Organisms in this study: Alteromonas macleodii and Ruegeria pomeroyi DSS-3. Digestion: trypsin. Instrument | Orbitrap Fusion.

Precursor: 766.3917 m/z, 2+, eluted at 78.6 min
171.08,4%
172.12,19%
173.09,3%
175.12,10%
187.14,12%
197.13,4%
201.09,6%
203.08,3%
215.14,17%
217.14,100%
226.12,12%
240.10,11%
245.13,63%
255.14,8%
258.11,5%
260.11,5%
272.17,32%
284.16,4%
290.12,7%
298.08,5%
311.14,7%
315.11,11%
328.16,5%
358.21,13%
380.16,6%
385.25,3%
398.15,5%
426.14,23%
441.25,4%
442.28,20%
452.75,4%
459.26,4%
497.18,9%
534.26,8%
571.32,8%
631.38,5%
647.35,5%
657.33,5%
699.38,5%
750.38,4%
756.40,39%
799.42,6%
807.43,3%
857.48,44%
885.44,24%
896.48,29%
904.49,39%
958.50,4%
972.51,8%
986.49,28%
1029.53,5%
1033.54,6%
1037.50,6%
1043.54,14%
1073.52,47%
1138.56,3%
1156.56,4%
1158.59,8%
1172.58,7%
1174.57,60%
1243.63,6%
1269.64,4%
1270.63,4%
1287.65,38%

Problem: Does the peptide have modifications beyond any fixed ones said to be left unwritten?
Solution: No, none.

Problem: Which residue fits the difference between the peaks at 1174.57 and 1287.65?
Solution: They sit 113.08 apart, and that matches leucine or isoleucine (L/I) (residue mass 113.08).

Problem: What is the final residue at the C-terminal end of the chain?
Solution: R (arginine).

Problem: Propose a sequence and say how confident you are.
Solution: MILTSTEGQEGLPR
ID confidence: confident

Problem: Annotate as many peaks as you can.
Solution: 175.12 = y1, 272.17 = y2, 385.25 = y3, 442.28 = y4, 571.32 = y5, 699.38 = y6, 756.40 = y7, 885.44 = y8, 986.49 = y9, 1073.52 = y10, 1174.57 = y11, 1287.65 = y12, 245.13 = b2, 358.21 = b3, 459.26 = b4, 255.14 = y2-NH3, 1156.56 = y11-H2O, 1269.64 = y12-H2O, 1270.63 = y12-NH3, 441.25 = b4-H2O, 217.14 = a2, 187.14 = internal LT-CO, 197.13 = internal LT-H2O, 215.14 = internal LT, 240.10 = internal QE-H2O, 258.11 = internal QE